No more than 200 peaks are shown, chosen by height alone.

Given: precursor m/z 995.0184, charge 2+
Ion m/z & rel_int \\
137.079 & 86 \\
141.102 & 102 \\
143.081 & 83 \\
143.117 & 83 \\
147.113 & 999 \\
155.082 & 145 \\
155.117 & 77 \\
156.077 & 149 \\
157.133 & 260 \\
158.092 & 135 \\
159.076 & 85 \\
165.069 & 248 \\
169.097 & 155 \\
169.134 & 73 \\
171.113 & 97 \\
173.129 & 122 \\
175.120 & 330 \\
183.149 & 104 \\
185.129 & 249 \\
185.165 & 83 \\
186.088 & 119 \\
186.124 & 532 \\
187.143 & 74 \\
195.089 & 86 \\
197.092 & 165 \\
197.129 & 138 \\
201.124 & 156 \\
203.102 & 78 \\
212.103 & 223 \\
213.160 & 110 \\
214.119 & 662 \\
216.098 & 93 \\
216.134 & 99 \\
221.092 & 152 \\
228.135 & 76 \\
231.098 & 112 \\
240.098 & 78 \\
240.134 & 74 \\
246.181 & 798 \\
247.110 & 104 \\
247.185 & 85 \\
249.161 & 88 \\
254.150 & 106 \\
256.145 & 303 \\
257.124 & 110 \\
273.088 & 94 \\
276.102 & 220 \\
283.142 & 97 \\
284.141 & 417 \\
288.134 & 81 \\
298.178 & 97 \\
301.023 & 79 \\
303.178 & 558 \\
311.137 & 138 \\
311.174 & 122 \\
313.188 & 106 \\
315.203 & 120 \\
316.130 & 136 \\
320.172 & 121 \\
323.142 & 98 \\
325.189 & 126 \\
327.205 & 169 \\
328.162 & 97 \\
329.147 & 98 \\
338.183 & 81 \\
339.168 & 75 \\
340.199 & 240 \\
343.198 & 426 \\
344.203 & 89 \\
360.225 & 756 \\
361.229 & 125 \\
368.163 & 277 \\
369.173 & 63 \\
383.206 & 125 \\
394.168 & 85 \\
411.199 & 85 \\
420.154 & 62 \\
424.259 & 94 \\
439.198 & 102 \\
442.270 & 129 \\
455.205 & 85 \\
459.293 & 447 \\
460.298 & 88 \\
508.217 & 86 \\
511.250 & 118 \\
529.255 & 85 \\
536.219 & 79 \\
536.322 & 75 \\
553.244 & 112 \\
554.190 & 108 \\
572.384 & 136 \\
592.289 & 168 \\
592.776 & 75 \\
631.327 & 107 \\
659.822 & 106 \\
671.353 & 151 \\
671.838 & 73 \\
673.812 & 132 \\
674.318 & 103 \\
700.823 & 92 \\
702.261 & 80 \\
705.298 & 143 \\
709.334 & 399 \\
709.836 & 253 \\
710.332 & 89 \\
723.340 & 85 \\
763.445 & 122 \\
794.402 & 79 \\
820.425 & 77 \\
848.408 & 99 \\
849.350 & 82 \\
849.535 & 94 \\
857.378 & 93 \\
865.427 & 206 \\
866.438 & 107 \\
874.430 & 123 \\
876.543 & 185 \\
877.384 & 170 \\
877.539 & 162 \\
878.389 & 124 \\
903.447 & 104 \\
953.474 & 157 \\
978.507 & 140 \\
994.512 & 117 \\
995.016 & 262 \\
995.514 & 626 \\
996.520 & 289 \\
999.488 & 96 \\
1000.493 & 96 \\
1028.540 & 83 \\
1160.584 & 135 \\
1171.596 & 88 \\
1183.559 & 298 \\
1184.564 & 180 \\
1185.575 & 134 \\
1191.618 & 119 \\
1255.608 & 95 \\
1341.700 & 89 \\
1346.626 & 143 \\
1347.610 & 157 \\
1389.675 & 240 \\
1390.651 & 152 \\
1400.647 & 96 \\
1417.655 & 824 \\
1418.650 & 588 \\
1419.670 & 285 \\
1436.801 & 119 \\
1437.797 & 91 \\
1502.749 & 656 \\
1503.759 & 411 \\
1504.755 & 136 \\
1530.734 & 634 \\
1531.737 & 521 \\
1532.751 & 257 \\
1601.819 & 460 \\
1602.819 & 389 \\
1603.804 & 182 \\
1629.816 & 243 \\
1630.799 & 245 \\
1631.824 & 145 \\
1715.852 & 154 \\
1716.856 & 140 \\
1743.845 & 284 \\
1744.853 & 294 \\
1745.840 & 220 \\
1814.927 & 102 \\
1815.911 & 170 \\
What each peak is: 147.113 y1+ | 1417.655 b12+ | 246.181 y2+ | 360.225 y3+ | 1502.749 a13+ | 1530.734 b13+ | 1418.650 b12+ iso1 | 1531.737 b13+ iso1 | 1601.819 a14+ | 459.293 y4+ | 343.198 y3-NH3+ | 1503.759 a13+ iso1 | 709.334 b12++ | 1602.819 a14+ iso1 | 1183.559 b10+ | 1744.853 b15+ iso1 | 1743.845 b15+ | 368.163 b3+ | 995.016 parent++ | 1532.751 b13+ iso2 | 709.836 b12++ iso1 | 1629.816 b14+ | 1184.564 b10+ iso1 | 327.205 internal-IVN | 592.289 b10++ | 953.474 b8+ | 1715.852 a15+ | 221.092 b2+ | 1346.626 b11+ | 1716.856 a15+ iso1 | 572.384 y5+ | 1504.755 a13+ iso2 | 1185.575 b10+ iso2 | 673.812 b11++ | 442.270 y4-NH3+ | 361.229 y3+ iso1 | 1436.801 y12+ | 553.244 b5+ | 313.188 internal-VNV | 674.318 b11++ iso1 | 439.198 b4+ | 283.142 internal-ANP | 1400.647 b12-NH3+ | 700.823 b12-NH3++ | 1437.797 y12+ iso1 | 344.203 y3-NH3+ iso1 | 710.332 b12++ iso2 | 460.298 y4+ iso1 | 247.185 y2+ iso1 | 536.219 b5-NH3+
Matches:
1. YGFANPFRTEYAIVNVK [very strong]
Modified residues: none; Formula: C94H137N23O25; Theoretical neutral mass: 1988.0156 Da; Precursor error: +3.3 ppm; Explained intensity: 45%; Bond coverage: 12 of 16; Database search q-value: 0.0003; From protein: Large ribosomal subunit protein uL15 (rplO, A0A0K2G9M5); Observed mass: 1988.022 Da

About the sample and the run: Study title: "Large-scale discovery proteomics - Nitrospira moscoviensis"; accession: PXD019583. Sample source (organism): Nitrospira moscoviensis. The sample: strain: M-1; genome: NZ_CP011801.1; material: cells; medium: NOB mineral salts medium with nitrite; setting: membrane bioreactor, steady state; extract: membrane protein fraction (DDM solubilised). Enzymatic digestion was performed using trypsin. Which instrument? Q Exactive.